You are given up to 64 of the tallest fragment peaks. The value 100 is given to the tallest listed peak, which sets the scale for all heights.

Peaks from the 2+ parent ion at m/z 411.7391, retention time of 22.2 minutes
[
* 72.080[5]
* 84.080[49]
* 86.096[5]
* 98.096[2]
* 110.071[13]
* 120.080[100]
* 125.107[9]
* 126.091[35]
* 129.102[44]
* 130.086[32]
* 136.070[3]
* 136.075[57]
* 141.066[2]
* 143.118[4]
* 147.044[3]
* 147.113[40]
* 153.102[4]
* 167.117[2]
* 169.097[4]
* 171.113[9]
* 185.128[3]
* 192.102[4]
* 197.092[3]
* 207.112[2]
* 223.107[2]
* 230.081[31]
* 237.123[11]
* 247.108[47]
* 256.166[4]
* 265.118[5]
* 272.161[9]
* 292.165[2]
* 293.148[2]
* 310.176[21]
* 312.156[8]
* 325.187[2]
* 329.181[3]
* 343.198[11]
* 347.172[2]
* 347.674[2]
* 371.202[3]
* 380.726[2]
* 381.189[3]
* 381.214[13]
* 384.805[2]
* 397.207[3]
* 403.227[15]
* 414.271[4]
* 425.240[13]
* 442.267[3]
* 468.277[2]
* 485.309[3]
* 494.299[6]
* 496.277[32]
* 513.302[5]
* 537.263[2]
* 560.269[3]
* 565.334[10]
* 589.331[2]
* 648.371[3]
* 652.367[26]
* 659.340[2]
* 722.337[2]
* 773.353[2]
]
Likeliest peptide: [Acetyl]-KSALAYK 0.90
Elemental formula: C38H63N9O11; Error: -1.3 ppm; Explained intensity: 57%; Bond coverage: 6 of 6; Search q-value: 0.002; Source protein: Large ribosomal subunit protein uL4 (rplD, A0A0S3UJA6); Position in protein: 111-117; Taxon: Prevotella intermedia; Observed mass: 821.464 Da
Assigned peaks: imm(K-NH3) (84.08) | imm(L/I) (86.10) | y1-H2O (129.10) | y1-NH3 (130.09) | imm(Y) (136.08) | a1 (143.12) | y1 (147.11) | b1 (171.11) | int. AL (185.13) | int. ALA (256.17) | int. SAL (272.16) | y2-H2O (292.17) | y2-NH3 (293.15) | y2 (310.18) | b3-NH3 (312.16) | b3 (329.18) | int. SALA (343.20) | y3 (381.21) | precursor-NH3²⁺ (403.23) | a4 (414.27) | b4-NH3 (425.24) | b4 (442.27) | a5 (485.31) | y4 (494.30) | b5-NH3 (496.28) | b5 (513.30) | y5 (565.33) | y6 (652.37) | b6-NH3 (659.34)

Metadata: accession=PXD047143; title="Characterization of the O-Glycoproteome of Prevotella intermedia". Biological source: Prevotella intermedia ATCC 25611 = DSM 20706. Conditions of this sample: strain: ATCC 25611. Digestion of the proteins employed trypsin. Acquisition instrument: Orbitrap Fusion Lumos.